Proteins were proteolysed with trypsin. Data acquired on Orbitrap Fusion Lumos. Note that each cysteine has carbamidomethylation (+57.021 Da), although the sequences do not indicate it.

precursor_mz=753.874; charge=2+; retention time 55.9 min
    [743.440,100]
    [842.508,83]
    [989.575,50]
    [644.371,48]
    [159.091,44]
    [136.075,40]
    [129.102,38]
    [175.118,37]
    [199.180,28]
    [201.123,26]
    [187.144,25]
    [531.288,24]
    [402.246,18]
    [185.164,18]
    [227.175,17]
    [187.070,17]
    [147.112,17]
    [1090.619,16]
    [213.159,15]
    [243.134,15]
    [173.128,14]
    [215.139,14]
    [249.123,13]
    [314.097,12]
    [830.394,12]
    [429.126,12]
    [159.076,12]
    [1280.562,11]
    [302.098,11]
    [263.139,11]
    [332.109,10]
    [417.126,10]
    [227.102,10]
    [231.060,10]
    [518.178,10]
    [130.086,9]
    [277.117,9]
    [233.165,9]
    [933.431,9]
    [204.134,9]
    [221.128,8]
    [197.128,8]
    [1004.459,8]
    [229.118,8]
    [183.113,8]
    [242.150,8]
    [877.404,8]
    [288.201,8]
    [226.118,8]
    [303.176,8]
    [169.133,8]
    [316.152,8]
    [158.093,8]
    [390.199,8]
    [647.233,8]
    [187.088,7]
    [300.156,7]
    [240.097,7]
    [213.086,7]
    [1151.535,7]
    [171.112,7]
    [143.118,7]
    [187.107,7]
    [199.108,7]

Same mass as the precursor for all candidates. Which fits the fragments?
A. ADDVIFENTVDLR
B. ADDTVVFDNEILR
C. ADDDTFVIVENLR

ADDDTFVIVENLR, listed as C.

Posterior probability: 0.99
Ion assignments:
m/z 158.093: y1-NH3
m/z 159.076: a2
m/z 175.118: y1
m/z 187.070: b2
m/z 288.201: y2
m/z 302.098: b3
m/z 314.097: int(DDT-H2O)
m/z 332.109: int(DDT)
m/z 402.246: y3
m/z 417.126: b4
m/z 518.178: b5
m/z 531.288: y4
m/z 647.233: b6-H2O
m/z 743.440: y6
m/z 842.508: y7
m/z 877.404: b8
m/z 989.575: y8
m/z 1090.619: y9